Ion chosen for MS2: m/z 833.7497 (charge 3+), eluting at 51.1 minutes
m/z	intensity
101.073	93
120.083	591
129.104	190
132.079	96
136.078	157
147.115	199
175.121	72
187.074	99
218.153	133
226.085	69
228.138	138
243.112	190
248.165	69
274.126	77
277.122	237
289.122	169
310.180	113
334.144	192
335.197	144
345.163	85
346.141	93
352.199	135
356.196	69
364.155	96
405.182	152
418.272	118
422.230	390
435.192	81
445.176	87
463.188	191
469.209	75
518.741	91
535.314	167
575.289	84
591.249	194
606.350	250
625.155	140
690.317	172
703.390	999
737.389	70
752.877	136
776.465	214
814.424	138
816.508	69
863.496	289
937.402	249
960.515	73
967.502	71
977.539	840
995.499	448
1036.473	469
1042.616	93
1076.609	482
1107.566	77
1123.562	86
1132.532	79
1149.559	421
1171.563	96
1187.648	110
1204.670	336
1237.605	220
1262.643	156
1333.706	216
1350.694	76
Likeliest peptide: KDEATNYDVLLNQYEPGMTVAK - 0.90
Mods: none
Molecular formula: C109H171N27O38S
Error: +10.9 ppm
Bond coverage: 10 of 21
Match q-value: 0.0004
Protein match: Metal-dependent carboxypeptidase (MX635_11445, A0AAW8REU4)
Order taken from the database: K1-D8, Y14-E15, P16-M18, T19-V20
Identified fragments: 101.073 = Q immonium, 129.104 = y1-18, 136.078 = Y immonium, 147.115 = y1, 218.153 = y2, 352.199 = y7^2, 356.196 = int LNQ, 418.272 = y4, 469.209 = b8^2, 518.741 = b9^2, 703.390 = y7, 752.877 = b13^2, 814.424 = y8-18, 937.402 = b8, 995.499 = y9, 1036.473 = b9, 1123.562 = y10, 1132.532 = b10-17, 1149.559 = b10, 1237.605 = y11, 1262.643 = b11, 1350.694 = y12
Apparently also in the isolation window: FSEMGM(ox)MVNEAIYK (2+, m/z 833.38): 310.180 = y2, 364.155 = b3, 737.389 = y6, 967.502 = y8, 1171.563 = y10

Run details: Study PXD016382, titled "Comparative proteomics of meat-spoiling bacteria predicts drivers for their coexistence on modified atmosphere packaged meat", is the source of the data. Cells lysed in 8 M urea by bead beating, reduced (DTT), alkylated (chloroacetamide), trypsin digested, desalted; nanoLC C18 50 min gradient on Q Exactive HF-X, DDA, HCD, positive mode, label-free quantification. Enzyme: trypsin. The instrument in this experiment was Q Exactive HF-X; ions were fragmented by HCD.